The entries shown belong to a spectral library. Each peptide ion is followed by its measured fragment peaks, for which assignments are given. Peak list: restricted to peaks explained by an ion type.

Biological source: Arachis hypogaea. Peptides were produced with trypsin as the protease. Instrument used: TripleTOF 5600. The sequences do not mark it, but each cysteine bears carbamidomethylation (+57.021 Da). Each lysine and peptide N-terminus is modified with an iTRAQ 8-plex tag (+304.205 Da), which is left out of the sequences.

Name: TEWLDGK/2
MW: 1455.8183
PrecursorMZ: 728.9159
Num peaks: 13
406.263 4 b1
451.312 4 y1
507.315 3 a2
508.339 14 y2
535.302 6 b2
623.361 8 y3
693.390 3 a3
721.388 9 b3
834.454 8 b4
922.515 5 y5
949.475 7 b5
1051.568 6 y6
1456.818 100 precursor
Certainty: high